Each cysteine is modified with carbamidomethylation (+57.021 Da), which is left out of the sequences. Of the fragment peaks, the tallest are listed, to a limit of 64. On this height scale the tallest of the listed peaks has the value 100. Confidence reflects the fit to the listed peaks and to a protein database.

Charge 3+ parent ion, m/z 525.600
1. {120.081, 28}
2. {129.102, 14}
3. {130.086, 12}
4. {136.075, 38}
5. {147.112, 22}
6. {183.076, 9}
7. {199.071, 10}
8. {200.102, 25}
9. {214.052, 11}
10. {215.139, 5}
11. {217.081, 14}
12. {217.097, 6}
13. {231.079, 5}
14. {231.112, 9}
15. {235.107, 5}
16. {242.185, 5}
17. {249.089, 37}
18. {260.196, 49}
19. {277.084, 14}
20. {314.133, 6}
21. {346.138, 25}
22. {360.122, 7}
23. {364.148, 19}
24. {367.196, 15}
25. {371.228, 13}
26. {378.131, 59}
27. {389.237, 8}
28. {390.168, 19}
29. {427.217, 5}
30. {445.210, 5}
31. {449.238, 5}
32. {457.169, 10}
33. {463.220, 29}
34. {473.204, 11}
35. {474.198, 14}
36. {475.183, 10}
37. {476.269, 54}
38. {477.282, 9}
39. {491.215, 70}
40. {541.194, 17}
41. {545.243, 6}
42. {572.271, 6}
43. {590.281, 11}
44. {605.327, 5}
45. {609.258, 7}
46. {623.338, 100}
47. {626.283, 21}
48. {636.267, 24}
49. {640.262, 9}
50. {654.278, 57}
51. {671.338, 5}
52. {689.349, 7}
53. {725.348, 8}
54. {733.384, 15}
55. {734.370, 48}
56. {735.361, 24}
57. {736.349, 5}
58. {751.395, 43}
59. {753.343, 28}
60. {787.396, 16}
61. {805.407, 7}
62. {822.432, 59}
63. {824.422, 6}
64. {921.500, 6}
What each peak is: {"y1": 147.112, "y2": 260.196, "y3": 389.237, "y4": 476.269, "y5": 623.338, "y6": 751.395, "y7": 822.432, "y8": 921.500, "b2": 249.089, "b3": 378.131, "b4": 491.215, "b5": 654.278, "b6": 753.343, "y1-H2O": 129.102, "y1-NH3": 130.086, "y2-H2O": 242.185, "y3-H2O": 371.228, "y5-H2O": 605.327, "y6-H2O": 733.384, "y6-NH3": 734.370, "y6-H2O^2": 367.196, "y7-NH3": 805.407, "b2-H2O": 231.079, "b3-CH4SO": 314.133, "b3-H2O": 360.122, "b4-CH4SO": 427.217, "b4-H2O": 473.204, "b5-CH4SO": 590.281, "b5-H2O": 636.267, "b6-CH4SO": 689.349, "a4": 463.220, "a5": 626.283, "a6": 725.348, "int. SE-H2O": 199.071, "int. AQ": 200.102, "int. SE": 217.081, "int. FS-H2O": 217.097, "int. FS": 235.107, "int. M(ox)E": 277.084, "int. FSE-H2O": 346.138, "int. FSE": 364.148, "int. M(ox)EI": 390.168, "imm F": 120.081, "imm Y": 136.075}
Match: TM(ox)EIYVAQFSEIK (confidence 90%)
Modifications: oxidation on M2
Matched intensity: 85%
Protein's organism: Homo sapiens
Measured neutral mass: 1573.778 Da
Stretches of unproven order: T1-M2

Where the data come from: Species: Homo sapiens. Proteins were subjected to digestion with trypsin. The method of fragmentation was HCD.